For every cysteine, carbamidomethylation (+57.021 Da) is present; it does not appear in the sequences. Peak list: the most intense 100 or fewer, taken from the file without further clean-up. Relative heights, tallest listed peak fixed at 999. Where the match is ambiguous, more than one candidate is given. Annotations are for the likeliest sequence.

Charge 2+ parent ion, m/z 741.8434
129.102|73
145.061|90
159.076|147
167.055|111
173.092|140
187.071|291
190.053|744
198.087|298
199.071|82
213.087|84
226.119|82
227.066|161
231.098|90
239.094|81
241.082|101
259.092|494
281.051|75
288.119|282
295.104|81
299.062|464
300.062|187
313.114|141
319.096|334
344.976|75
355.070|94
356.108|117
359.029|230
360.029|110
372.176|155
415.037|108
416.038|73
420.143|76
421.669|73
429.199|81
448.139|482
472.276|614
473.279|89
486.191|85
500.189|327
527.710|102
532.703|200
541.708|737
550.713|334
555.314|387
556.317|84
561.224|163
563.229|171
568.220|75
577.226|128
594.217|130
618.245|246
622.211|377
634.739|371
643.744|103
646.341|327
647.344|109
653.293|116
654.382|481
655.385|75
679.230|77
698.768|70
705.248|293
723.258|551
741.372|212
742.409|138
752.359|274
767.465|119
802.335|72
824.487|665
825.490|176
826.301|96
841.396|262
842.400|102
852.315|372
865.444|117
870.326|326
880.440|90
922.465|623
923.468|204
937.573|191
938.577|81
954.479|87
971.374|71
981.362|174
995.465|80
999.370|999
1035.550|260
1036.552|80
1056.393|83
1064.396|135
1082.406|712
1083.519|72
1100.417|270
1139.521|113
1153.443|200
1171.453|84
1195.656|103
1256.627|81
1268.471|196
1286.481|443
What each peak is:
ion	m/z
y_4	472.28
y_5 +T[+79.9663]	653.29
y_6 +V	752.36
y_7 +I	865.44
y_8 +G	922.47
y_9 +L	1035.55
b_1 +[+42.0106]-M[+15.9949]	190.05
b_2 +E	319.10
b_3 +E	448.14
b_4 +L	561.22
b_5 +G	618.25
y_1-H2O	129.10
y_5-H3PO4	555.31
y_6-H3PO4	654.38
y_7-H3PO4	767.47
y_8-H3PO4	824.49
y_9-H3PO4	937.57
y_11-H3PO4	1195.66
a_3	420.14
int. EEL	372.18
int. EELG	429.20
y_4 iso1	473.28
y_5-H3PO4 iso1	556.32
y_6-H3PO4 iso1	655.39
y_8-H3PO4 iso1	825.49
y_8 iso1	923.47
y_9-H3PO4 iso1	938.58
y_9 iso1	1036.55
Proposed peptide: [+42.0106]-M[+15.9949]EELGIVT[+79.9663]PVEK
Posterior probability: 99%
Close rivals: n/a
Elemental formula: C61H104N13O25PS
Calculated monoisotopic mass: 1481.6725 Da
Explained intensity: 33%
Bond coverage: 8 of 11

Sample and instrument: Species in the dataset: Saccharomyces cerevisiae and Homo sapiens. Recorded for this sample: extract: phosphopeptides (Fe(III)-IMAC enrichment). The measurements were made on Orbitrap Fusion Lumos.